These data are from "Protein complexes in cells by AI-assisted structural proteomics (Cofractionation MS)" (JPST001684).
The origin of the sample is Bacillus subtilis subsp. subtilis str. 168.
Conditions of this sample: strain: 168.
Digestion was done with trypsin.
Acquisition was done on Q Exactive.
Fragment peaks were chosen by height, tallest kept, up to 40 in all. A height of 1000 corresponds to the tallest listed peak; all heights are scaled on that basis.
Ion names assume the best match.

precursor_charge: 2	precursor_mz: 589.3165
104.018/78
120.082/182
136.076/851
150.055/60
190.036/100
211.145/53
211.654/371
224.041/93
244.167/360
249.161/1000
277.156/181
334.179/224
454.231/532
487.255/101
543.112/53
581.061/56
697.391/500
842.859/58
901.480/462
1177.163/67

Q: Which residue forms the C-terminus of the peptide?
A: K (lysine).

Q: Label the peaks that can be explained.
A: y2 +PK = 244.17; y5 +AGD = 487.26; y7 +PL = 697.39; y9 +GF = 901.48; b2 +YI = 277.16; b3 +G = 334.18; a2 = 249.16; int(PL) = 211.15; int(PLAGD) = 454.23; immonium F = 120.08; immonium Y = 136.08

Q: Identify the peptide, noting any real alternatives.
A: YIGFPLAGDPK
Assignment confidence: firm

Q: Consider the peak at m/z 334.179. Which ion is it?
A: m/z 334.179 corresponds to b3, i.e. the first 3 residues (YIG), charge 1+.

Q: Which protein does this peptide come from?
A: Uncharacterized RNA pseudouridine synthase YlyB (ylyB, Q45480), residues 242 to 252.

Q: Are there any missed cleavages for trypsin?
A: No site was missed.